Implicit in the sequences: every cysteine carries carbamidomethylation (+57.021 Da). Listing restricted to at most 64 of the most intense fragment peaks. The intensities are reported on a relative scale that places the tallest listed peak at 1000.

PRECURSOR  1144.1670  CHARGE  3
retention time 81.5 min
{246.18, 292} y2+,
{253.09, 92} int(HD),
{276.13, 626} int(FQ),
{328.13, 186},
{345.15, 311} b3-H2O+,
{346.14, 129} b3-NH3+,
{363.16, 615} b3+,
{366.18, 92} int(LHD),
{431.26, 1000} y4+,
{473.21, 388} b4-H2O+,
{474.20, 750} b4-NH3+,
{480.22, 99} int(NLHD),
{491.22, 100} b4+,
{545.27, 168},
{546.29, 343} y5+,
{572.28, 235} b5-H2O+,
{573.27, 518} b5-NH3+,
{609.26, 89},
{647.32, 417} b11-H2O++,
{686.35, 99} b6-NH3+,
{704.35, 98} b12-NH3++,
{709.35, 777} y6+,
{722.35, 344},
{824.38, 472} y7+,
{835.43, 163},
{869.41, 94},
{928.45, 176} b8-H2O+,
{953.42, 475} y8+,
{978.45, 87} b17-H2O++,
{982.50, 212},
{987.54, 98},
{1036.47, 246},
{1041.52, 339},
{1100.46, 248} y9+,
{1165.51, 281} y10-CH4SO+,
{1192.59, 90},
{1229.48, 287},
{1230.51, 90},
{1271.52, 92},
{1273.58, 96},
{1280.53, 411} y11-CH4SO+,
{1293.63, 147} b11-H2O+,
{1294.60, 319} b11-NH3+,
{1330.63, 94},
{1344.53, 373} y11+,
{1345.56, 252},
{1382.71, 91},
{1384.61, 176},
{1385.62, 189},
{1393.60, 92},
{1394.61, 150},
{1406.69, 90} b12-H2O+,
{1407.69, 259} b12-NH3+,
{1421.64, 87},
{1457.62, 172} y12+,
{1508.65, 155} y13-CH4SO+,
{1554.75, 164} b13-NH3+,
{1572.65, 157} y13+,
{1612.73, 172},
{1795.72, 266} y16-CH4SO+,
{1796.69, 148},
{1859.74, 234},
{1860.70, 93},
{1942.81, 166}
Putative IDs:
1. QSFQVIENLHDLFGDDDLDEM[Oxidation]EDYDGQVK: 99%
Formula: C147H216N36O57S
Precursor error: -1.1 ppm
Explained intensity: 71%
Bond coverage: 12 of 28
Protein: Enolase-phosphatase E1 (DPMN_088339, A0A9D4QWB2)
Precursor neutral mass: 3429.479 Da

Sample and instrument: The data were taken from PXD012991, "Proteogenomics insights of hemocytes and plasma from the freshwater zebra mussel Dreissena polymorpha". The material is from Dreissena polymorpha. The peptides come from proteins digested with trypsin. The mass spectrometer was Q Exactive.